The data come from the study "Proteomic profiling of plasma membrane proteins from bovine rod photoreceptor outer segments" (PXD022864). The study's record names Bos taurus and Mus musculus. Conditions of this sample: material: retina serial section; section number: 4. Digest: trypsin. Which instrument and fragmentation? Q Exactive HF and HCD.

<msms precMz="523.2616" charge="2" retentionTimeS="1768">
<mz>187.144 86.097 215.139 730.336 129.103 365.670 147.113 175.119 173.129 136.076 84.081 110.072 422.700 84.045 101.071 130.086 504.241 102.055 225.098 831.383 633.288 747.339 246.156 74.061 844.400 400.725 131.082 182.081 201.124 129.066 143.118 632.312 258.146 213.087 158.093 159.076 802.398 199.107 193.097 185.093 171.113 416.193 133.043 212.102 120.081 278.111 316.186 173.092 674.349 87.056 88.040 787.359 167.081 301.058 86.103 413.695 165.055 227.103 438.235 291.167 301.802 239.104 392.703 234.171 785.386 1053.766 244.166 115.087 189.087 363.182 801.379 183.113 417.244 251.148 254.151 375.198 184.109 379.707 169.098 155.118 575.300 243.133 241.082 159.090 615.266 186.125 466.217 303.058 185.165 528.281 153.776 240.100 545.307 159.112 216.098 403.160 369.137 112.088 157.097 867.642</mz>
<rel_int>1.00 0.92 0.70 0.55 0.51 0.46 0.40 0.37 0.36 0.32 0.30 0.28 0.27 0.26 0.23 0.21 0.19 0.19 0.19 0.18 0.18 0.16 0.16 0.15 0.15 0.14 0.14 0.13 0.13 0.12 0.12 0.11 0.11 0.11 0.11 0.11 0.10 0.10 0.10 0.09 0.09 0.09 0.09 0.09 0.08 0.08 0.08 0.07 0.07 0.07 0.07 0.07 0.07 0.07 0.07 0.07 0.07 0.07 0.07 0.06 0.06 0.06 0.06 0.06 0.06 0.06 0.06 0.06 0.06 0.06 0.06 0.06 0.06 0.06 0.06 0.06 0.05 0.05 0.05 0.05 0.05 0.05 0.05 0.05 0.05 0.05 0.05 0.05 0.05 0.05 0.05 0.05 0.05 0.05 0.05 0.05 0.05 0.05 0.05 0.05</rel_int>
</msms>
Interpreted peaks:
* 74.061 = a1
* 84.045 = E-H2O immonium
* 86.097 = L/I immonium
* 102.055 = E immonium
* 112.088 = R-NH3 immonium
* 158.093 = y1-NH3
* 175.119 = y1
* 187.144 = a2
* 215.139 = b2
* 246.156 = y2
* 316.186 = b3
* 365.670 = y6 2+
* 375.198 = y3
* 416.193 = y7 2+
* 504.241 = y4
* 633.288 = y5
* 730.336 = y6
* 831.383 = y7
Assignment: TLTPEEEAR [0.99]
PTMs: none; Formula: C43H72N12O18; Calculated mass: 1044.5088 Da; Error: -0.1 ppm; Intensity explained: 41%; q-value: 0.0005; From protein: L-lactate dehydrogenase A chain (Ldha, P06151); Protein positions: 307-315; Protein's organism: Mus musculus; Peptide ends: one end was not made by the enzyme